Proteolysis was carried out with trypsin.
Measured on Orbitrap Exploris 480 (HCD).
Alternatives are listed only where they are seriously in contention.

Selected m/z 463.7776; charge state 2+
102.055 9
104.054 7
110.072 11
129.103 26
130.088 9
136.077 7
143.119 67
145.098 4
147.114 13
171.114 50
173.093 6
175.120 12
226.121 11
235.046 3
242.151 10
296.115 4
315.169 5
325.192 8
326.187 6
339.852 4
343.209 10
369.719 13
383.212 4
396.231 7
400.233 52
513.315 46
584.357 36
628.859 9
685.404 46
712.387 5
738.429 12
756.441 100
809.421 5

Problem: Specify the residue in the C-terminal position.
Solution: Arginine, R.

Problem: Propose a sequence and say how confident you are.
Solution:
#1 AVATALGPAR (99%)

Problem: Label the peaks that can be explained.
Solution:
  175.120 y1+
  343.209 y3+
  400.233 y4+
  513.315 y5+
  584.357 y6+
  685.404 y7+
  756.441 y8+
  171.114 b2+
  242.151 b3+
  326.187 y3-NH3+
  738.429 y8-H2O+
  369.719 y8-H2O++
  325.192 b4-H2O+
  396.231 b5-H2O+
  143.119 a2+
  145.098 int(AT-CO)
  173.093 int(AT)
  226.121 int(GPA)

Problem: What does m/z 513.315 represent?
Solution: The signal at m/z 513.315 corresponds to y5+, namely the last 5 residues (LGPAR), charge 1+.

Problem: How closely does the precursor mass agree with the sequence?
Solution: The computed m/z is 463.7745; the error is therefore +6.6 ppm.

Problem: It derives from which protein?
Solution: DNA 3'-5' helicase (C3Y92_04910, A0A4P6HHW3, Solidesulfovibrio carbinolicus), residues 937 to 946.

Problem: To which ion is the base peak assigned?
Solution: m/z 756.441, ion y8+, the last 8 residues (ATALGPAR), charge 1+.